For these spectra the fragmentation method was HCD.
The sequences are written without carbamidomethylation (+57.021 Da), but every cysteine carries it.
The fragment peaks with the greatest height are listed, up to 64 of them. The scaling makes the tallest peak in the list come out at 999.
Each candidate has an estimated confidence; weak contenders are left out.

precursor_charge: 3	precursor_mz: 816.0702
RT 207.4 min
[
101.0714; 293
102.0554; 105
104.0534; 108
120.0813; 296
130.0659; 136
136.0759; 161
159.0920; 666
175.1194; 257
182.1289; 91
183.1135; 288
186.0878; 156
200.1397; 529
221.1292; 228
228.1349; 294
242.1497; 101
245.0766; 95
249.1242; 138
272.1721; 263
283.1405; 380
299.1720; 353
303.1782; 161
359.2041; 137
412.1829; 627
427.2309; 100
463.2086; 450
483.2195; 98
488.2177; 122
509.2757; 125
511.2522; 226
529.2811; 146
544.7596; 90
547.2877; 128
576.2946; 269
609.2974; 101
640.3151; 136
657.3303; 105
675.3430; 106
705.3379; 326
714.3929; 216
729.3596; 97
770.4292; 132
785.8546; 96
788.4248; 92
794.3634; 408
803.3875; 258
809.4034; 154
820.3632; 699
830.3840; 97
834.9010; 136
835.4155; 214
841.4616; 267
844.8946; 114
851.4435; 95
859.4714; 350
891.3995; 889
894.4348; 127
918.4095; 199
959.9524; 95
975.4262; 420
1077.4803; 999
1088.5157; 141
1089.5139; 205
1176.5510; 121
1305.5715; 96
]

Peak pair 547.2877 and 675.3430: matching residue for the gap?
The distance between the peaks is 128.0553, which fits the residue mass of glutamine (Q), 128.0586.

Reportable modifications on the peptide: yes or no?
The answer is no.

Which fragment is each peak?
175.1194 = y1+; 303.1782 = y2+; 463.2086 = y3+; 576.2946 = y4+; 705.3379 = y5+; 820.3632 = y6+; 891.3995 = y7+; 1077.4803 = y8+; 1176.5510 = y9+; 794.3634 = y13++; 249.1242 = b2+; 547.2877 = b5+; 675.3430 = b6+; 788.4248 = b7+; 859.4714 = b8+; 785.8546 = y13-NH3++; 529.2811 = b5-H2O+; 657.3303 = b6-H2O+; 770.4292 = b7-H2O+; 841.4616 = b8-H2O+; 221.1292 = a2+; 186.0878 = int(QG); 242.1497 = int(LQ); 245.0766 = int(DE); 283.1405 = int(PGQ); 299.1720 = int(QGL); 412.1829 = int(PGQE); 427.2309 = int(QGLQ); 511.2522 = int(PGQEV); 101.0714 = Imm-Q; 102.0554 = Imm-E; 120.0813 = Imm-F; 159.0920 = Imm-W

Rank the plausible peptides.
TFQGLQLAPGQEVWADELCQR (confident)

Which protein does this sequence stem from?
IgGFc-binding protein (FCGBP, Q9Y6R7), residues 802 to 822.

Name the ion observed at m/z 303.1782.
m/z 303.1782 = y2+; the last 2 residues (QR), charge 1+.